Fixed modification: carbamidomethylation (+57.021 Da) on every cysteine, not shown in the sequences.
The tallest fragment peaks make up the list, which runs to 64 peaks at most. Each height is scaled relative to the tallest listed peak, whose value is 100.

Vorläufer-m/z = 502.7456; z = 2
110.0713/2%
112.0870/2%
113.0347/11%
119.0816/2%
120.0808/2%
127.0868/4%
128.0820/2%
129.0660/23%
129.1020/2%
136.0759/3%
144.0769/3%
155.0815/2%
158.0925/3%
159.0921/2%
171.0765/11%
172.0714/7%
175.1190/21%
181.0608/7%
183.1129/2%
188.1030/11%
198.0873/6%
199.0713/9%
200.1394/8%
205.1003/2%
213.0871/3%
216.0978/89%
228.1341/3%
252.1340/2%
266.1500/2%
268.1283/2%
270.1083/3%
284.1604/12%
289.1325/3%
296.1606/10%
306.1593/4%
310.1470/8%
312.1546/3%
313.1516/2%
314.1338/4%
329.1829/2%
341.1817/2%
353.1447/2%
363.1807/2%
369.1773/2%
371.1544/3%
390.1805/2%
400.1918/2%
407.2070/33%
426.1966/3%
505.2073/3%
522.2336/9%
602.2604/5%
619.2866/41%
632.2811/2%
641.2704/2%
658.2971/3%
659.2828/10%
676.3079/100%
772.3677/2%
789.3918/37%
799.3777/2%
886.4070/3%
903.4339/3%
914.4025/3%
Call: TNIGPDTMR (confidence 99%)
Mods: none; Calculated monoisotopic mass: 1003.4757 Da; Intensity explained: 78%; Backbone bonds with an ion: 8 of 8; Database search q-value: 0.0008; From protein: Fibronectin (FN1, P02751); Position in protein: 1367-1375
Fragment ions: 112.09 = imm R-NH3, 127.09 = int(GP-CO), 155.08 = int(GP), 158.09 = y1-NH3, 175.12 = y1, 188.10 = a2, 198.09 = b2-H2O, 199.07 = b2-NH3, 200.14 = int(NI-CO), 213.09 = int(PD), 216.10 = b2, 228.13 = int(NI), 270.11 = int(GPD), 289.13 = y2-NH3, 306.16 = y2, 310.15 = y5(2+), 312.15 = b3-NH3, 314.13 = int(PDT), 329.18 = b3, 369.18 = b4-NH3, 371.15 = int(GPDT), 390.18 = y3-NH3, 407.21 = y3, 505.21 = y4-NH3, 522.23 = y4, 602.26 = y5-NH3, 619.29 = y5, 658.30 = y6-H2O, 659.28 = y6-NH3, 676.31 = y6, 772.37 = y7-NH3, 789.39 = y7, 886.41 = y8-NH3, 903.43 = y8

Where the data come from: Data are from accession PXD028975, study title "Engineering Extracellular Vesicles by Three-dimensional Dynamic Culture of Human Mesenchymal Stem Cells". The sample material stems from Homo sapiens. Conditions of this sample: strain: primary bone marrow mesenchymal stem cells; material: extracellular vesicles from conditioned medium; treatment: 3D dynamic aggregate culture; medium: alpha-MEM with 10% EV-depleted fetal bovine serum; extract: PEG precipitation, S-trap digest, high pH reversed-phase fractionation. The enzyme used for digestion was trypsin. Analysis was carried out on Q Exactive HF.